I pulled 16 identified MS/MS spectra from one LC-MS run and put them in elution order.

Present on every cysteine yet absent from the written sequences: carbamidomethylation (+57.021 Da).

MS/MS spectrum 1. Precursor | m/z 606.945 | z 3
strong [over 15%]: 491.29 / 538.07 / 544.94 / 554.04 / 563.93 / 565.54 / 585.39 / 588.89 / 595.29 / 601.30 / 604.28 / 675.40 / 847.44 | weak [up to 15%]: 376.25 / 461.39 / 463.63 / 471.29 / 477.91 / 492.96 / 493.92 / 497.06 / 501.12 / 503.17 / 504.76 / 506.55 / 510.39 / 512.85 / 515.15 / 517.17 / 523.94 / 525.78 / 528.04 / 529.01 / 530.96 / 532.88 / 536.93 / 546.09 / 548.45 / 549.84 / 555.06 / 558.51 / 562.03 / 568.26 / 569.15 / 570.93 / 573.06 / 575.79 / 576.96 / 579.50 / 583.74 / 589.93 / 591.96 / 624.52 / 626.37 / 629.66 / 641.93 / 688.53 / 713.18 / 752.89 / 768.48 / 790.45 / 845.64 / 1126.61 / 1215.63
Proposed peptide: EGKERGEGEGDAIDNSR - very strong, 99%
Fragment annotation: 601.30: precursor-H2O^3; 563.93: b11-H2O^2 or y16^3; 491.29: y4; 604.28: y5; 847.44: y8; 675.40: y6; 752.89: y14^2; 573.06: b11^2 or y11-H2O^2; 477.91: b9-H2O^2; 790.45: y7; 517.17: y10^2; 376.25: y3; 768.48: b7-H2O; 688.53: y13^2; 1126.61: b11-H2O; 845.64: y16^2; 1215.63: b12

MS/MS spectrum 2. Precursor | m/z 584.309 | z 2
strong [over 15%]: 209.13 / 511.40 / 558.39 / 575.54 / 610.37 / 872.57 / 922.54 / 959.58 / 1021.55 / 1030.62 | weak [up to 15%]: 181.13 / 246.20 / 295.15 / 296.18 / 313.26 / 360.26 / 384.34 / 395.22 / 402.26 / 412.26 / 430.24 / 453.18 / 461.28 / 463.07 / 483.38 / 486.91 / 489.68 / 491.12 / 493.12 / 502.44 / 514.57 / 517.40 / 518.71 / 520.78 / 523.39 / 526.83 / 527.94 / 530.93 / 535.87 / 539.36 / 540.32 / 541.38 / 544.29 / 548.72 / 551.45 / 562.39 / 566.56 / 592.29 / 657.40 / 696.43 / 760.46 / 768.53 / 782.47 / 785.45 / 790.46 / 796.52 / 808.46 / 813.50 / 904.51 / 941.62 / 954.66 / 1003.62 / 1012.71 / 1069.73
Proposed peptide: HASSQVPTNVK - very strong, 99%
Fragment annotation: 959.58: y9; 558.39: y5; 575.54: precursor-H2O^2; 610.37: b6; 1030.62: y10; 209.13: b2; 922.54: b9; 1021.55: b10; 511.40: b5 or b10^2; 872.57: y8; 181.13: a2; 657.40: y6; 541.38: y5-NH3; 941.62: y9-H2O; 592.29: b6-H2O; 296.18: b3; 785.45: y7; 360.26: y3; 790.46: b8-H2O; 540.32: y5-H2O; 808.46: b8; 904.51: b9-H2O; 461.28: y4; 246.20: y2; 768.53: y7-NH3; 1003.62: b10-H2O

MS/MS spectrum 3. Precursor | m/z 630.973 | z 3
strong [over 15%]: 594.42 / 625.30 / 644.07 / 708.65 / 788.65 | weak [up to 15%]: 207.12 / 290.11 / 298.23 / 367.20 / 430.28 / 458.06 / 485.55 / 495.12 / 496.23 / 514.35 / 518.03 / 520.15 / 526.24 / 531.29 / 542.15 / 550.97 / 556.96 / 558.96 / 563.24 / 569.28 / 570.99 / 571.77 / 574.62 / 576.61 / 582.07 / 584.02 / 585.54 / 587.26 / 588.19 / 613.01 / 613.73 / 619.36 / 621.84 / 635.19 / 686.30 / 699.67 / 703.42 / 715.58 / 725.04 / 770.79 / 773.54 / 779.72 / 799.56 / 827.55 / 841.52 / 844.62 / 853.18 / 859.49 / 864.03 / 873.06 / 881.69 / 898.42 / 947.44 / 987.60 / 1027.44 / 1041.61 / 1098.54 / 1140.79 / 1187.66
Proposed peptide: EGECEVSLKRPVCAEK - very strong, 99%
Fragment annotation: 625.30: precursor-H2O^3; 788.65: y13^2; 644.07: y11^2; 594.42: y10^2; 708.65: y12^2; 881.69: y15^2; 526.24: y13^3; 563.24: y14-H2O^3; 853.18: y14^2; 864.03: b15-H2O^2; 588.19: y15^3 or y5-H2O; 550.97: y9^2; 587.26: b5-H2O; 703.42: y6; 458.06: b4-H2O; 841.52: y7-H2O; 859.49: y7; 987.60: y8; 1187.66: y10

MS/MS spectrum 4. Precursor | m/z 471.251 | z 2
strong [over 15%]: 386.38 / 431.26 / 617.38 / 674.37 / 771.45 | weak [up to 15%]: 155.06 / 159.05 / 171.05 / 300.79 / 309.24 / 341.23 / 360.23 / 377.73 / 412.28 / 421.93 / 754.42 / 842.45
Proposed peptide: VAPGWANAR - very strong, 99%
Fragment annotation: 386.38: y7^2; 674.37: y6; 771.45: y7; 617.38: y5; 431.26: y4; 421.93: y8^2; 360.23: y3; 171.05: b2; 842.45: y8; 159.05: Imm-W; 754.42: y7-NH3

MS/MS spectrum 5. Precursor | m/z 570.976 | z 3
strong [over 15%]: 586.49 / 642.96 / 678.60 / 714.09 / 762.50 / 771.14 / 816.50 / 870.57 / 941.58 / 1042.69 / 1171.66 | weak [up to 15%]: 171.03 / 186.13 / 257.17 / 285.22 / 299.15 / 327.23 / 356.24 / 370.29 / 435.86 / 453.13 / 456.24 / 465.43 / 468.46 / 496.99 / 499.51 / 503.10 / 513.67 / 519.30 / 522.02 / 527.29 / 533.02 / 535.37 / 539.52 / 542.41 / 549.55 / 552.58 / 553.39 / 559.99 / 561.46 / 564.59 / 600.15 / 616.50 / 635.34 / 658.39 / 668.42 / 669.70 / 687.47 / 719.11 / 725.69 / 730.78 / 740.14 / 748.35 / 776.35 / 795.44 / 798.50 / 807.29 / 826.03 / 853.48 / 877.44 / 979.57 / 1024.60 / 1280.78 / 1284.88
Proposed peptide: AVNAALETAPDRQLNK - very strong, 99%
Fragment annotation: 771.14: y14^2; 678.60: y12^2; 642.96: y11^2; 714.09: y13^2; 870.57: y7; 1042.69: y9; 1171.66: y10; 941.58: y8; 586.49: y10^2; 522.02: y9^2; 1284.88: y11; 171.03: b2; 257.17: a3; 853.48: y7-NH3; 285.22: b3; 1024.60: y9-H2O; 658.39: y5; 527.29: b11^2; 435.86: y7^2; 356.24: b4

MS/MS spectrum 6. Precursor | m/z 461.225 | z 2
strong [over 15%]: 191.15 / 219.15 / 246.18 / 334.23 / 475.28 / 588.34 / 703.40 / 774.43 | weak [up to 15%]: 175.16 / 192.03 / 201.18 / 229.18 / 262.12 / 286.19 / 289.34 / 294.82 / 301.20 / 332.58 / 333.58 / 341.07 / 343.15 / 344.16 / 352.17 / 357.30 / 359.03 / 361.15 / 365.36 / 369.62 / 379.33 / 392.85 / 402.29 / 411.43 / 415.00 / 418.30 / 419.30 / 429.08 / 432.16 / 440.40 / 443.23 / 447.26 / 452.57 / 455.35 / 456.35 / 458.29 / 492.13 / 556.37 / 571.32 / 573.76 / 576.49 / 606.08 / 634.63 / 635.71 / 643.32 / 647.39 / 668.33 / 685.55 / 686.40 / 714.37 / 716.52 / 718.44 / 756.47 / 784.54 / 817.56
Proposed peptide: FADLGGDAR - very strong, 99%
Fragment annotation: 703.40: y7; 475.28: y5; 774.43: y8; 588.34: y6; 334.23: b3; 246.18: y2; 191.15: a2; 219.15: b2; 418.30: y4; 686.40: y7-NH3; 201.18: b2-H2O; 756.47: y8-H2O; 458.29: y5-NH3; 175.16: y1; 571.32: y6-NH3; 419.30: y4 isotope

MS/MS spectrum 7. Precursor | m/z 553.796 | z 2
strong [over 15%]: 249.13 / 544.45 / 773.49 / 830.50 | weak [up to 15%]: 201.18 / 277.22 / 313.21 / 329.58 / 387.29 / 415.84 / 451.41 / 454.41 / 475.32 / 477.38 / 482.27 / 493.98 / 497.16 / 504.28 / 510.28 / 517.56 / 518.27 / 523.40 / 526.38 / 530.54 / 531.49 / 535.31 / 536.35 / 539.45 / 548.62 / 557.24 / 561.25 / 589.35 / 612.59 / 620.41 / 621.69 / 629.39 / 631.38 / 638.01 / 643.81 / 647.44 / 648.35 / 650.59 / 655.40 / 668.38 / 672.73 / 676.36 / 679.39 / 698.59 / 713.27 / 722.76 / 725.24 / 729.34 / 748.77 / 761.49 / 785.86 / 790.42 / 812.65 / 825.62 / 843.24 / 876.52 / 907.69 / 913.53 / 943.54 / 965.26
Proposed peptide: YIGPSAETIR - very strong, 99%
Fragment annotation: 830.50: y8; 544.45: precursor-H2O^2; 249.13: a2; 773.49: y7; 387.29: y7^2; 518.27: b5 or y4; 415.84: y8^2; 676.36: y6; 277.22: b2; 943.54: y9

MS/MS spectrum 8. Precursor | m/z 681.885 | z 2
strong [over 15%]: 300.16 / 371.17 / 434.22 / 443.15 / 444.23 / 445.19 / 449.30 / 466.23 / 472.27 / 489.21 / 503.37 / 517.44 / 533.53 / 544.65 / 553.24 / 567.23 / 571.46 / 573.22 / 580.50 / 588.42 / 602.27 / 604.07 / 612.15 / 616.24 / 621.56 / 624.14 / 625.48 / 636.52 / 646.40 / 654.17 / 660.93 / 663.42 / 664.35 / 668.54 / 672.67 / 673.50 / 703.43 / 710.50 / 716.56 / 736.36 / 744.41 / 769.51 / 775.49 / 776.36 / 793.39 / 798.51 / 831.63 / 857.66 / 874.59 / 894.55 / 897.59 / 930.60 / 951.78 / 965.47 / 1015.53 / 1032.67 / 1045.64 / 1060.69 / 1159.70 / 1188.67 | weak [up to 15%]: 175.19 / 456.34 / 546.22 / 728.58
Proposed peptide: FANRVPLVYQR - very strong, 99%
Fragment annotation: 775.49: y6; 874.59: y7; 897.59: b8; 1188.67: b10; 1060.69: b9; 472.27: b4-NH3; 489.21: b4; 776.36: y6 isotope; 588.42: b5; 1032.67: a9; 466.23: y3; 798.51: b7; 449.30: y3-NH3 or b8^2; 175.19: y1

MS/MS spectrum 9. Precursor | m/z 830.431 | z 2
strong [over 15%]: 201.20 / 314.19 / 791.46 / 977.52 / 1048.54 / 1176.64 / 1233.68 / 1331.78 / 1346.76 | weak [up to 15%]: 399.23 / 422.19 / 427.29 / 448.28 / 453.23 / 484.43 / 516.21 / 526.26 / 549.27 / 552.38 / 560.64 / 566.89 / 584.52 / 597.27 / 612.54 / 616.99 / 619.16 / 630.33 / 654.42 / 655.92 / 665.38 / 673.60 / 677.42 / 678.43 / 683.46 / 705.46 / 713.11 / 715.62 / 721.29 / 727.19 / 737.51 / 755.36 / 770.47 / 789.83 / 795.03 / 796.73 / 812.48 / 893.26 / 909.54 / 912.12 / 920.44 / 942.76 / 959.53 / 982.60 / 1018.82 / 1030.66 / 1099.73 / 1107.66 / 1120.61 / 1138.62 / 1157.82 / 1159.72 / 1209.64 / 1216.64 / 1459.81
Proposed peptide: SILLGQAGEIETSEGR - very strong, 99%
Fragment annotation: 1233.68: y12; 977.52: y9; 1048.54: y10; 1346.76: y13; 1176.64: y11; 791.46: y7; 314.19: b3; 201.20: b2; 678.43: y6; 1216.64: y12-NH3; 1459.81: y14; 549.27: y5; 683.46: b7; 1030.66: y10-H2O; 484.43: b5; 612.54: b6; 427.29: b4; 584.52: a6; 920.44: y8; 982.60: b10; 959.53: y9-H2O; 448.28: y4

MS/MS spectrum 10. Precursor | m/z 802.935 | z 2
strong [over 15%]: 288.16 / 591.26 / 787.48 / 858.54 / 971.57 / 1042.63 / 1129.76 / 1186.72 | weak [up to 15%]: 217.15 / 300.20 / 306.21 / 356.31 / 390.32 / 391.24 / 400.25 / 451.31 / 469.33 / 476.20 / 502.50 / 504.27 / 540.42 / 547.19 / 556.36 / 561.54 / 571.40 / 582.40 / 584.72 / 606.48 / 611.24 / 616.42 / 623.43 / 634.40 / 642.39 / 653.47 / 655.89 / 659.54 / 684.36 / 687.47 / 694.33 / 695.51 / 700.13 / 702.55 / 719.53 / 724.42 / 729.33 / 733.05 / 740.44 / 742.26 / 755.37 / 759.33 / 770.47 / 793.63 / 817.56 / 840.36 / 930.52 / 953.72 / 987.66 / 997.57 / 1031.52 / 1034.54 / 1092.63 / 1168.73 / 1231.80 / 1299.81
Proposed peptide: FSAIGSALAPVSNAATK - very strong, 99%
Fragment annotation: 787.48: y8; 1186.72: y13; 858.54: y9; 971.57: y10; 1129.76: y12; 288.16: b3-H2O; 1042.63: y11; 591.26: y6; 306.21: b3; 1299.81: y14; 770.47: y8-NH3; 391.24: a4; 616.42: b7-H2O; 1168.73: y13-H2O; 217.15: b2-H2O; 606.48: a7; 504.27: y5; 634.40: b7; 953.72: y10-H2O; 719.53: a8; 476.20: b5; 390.32: y4

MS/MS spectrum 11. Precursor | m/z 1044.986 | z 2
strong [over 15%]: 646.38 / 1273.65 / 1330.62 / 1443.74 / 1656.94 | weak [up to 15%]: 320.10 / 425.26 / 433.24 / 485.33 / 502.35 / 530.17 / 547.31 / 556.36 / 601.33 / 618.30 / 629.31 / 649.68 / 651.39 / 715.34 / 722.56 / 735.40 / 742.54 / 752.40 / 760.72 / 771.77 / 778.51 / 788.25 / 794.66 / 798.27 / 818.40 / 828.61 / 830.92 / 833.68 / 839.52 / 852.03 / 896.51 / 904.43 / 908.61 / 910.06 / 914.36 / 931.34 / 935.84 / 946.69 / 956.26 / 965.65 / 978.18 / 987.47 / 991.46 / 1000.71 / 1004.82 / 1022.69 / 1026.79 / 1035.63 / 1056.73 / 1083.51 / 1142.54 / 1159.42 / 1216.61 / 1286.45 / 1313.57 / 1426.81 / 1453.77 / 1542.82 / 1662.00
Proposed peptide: DGFLNVIGGCCGSTPEHIR - very strong, 99%
Fragment annotation: 1330.62: y12; 1443.74: y13; 1273.65: y11; 1656.94: y15; 646.38: b6; 651.39: y5; 1542.82: y14; 1216.61: y10; 629.31: b6-NH3; 320.10: b3; 1056.73: y9; 1313.57: y12-NH3; 896.51: y8; 425.26: y3; 547.31: b5; 752.40: y6; 722.56: y13^2; 839.52: y7; 735.40: y6-NH3; 433.24: b4; 618.30: a6; 742.54: b7-NH3

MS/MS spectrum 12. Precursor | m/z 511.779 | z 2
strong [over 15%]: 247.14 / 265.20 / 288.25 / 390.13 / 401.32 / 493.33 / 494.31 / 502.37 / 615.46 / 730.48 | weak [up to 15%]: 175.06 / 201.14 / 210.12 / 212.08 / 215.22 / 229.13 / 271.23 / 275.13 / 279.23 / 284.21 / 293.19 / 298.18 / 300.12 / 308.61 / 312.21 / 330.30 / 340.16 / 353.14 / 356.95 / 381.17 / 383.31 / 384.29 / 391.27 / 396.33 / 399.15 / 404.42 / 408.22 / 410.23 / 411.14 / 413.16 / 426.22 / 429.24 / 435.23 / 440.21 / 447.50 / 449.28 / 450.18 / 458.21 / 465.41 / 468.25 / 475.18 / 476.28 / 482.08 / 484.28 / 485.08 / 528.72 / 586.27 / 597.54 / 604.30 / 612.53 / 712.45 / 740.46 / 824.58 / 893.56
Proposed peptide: EYDLTLLR - very strong, 99%
Fragment annotation: 502.37: y4; 730.48: y6; 401.32: y3; 615.46: y5; 265.20: a2; 390.13: b3-H2O; 288.25: y2; 275.13: b2-H2O; 604.30: b5-H2O; 712.45: y6-H2O; 175.06: y1; 484.28: y4-H2O; 383.31: y3-H2O; 893.56: y7; 408.22: b3; 271.23: y2-NH3; 391.27: b3-H2O isotope; 293.19: b2; 597.54: y5-H2O

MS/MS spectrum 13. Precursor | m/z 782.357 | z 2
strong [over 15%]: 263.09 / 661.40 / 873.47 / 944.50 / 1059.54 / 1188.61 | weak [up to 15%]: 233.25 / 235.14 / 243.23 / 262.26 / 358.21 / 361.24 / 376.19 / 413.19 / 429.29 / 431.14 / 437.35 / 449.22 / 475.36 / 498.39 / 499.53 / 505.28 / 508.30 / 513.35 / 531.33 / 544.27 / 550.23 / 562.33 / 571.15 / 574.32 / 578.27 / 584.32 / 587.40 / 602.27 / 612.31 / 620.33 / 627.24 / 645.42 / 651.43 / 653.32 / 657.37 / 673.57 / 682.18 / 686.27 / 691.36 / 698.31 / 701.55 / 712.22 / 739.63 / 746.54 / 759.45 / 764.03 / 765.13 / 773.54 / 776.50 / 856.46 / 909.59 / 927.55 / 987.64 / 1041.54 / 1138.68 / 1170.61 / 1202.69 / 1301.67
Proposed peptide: DFIEDAPDWNVSR - very strong, 99%
Fragment annotation: 873.47: y7; 1188.61: y10; 1059.54: y9; 944.50: y8; 661.40: y5; 263.09: b2; 235.14: a2; 1301.67: y11; 1170.61: y10-H2O; 376.19: b3; 358.21: b3-H2O; 776.50: y6; 691.36: b6; 475.36: y4; 620.33: b5; 505.28: b4; 262.26: y2; 856.46: y7-NH3; 437.35: y7^2; 927.55: y8-NH3; 602.27: b5-H2O; 759.45: y6-NH3; 1041.54: y9-H2O; 361.24: y3

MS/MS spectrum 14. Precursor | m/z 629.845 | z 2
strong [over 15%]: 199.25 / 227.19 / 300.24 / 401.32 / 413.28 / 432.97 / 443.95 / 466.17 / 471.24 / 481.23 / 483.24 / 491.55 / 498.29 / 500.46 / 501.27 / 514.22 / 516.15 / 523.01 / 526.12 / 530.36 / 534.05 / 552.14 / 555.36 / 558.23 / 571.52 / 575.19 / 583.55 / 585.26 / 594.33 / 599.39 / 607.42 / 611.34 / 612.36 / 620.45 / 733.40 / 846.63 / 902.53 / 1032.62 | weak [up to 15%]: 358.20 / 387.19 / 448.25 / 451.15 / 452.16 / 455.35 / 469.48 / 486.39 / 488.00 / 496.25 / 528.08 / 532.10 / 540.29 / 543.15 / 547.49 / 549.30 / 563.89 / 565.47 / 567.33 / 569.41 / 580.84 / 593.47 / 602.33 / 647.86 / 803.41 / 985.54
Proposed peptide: LLGEILGDCIR - very strong, 99%
Fragment annotation: 1032.62: y9; 733.40: y6; 620.45: y5; 846.63: y7; 413.28: b4; 199.25: a2; 227.19: b2; 602.33: y5-H2O; 448.25: y3

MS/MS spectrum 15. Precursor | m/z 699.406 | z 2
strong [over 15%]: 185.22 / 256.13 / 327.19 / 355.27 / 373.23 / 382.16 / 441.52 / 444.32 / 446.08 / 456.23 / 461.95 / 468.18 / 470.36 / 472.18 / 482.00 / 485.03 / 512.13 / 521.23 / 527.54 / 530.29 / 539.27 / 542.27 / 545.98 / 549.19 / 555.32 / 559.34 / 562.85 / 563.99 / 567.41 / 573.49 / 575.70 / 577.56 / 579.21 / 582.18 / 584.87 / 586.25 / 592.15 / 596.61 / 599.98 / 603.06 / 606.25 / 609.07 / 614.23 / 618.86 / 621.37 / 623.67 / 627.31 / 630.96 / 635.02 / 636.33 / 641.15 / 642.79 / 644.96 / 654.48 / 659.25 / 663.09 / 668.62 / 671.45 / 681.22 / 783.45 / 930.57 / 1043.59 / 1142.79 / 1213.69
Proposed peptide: AIAVLFEPIAPEK - very strong, 99%
Fragment annotation: 1043.59: y9; 930.57: y8; 654.48: y6; 373.23: y3; 256.13: b3; 1213.69: y11; 355.27: b4; 783.45: y7; 444.32: y4; 1142.79: y10; 327.19: a4; 185.22: b2

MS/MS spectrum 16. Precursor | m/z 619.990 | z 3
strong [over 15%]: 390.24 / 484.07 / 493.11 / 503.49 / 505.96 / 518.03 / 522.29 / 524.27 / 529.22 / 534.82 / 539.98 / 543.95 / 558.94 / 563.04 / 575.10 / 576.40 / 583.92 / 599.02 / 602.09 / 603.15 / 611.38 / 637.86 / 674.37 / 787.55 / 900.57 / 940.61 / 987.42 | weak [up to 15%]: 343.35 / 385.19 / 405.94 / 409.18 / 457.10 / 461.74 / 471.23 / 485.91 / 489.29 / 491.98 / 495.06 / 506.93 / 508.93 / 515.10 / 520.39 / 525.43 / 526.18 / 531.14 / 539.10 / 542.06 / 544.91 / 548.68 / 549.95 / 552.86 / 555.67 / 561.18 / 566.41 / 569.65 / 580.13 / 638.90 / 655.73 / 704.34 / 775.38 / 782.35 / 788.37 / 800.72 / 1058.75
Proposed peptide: GTVENADLASLLANVGDAK - strong, 90%
Fragment annotation: 674.37: y7; 787.55: y8; 583.92: b12-H2O^2; 987.42: y10; 900.57: y9; 390.24: y4; 489.29: y5; 1058.75: y11; 788.37: y8 isotope; 782.35: b8-H2O

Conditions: Sample details: run type: fraction series; organism: Candidatus Nanohaloarchaeum antarcticus with Halorubrum lacusprofundi (enrichment co-culture); material: cells (whole cell protein extract); extract: SDS-PAGE gel slice, in-gel trypsin digest; fraction: gel slice 175-315 kDa. Enzyme: trypsin. Acquisition was done on Orbitrap Fusion Lumos. Low-resolution MS/MS; allow 0.5 m/z on fragment masses.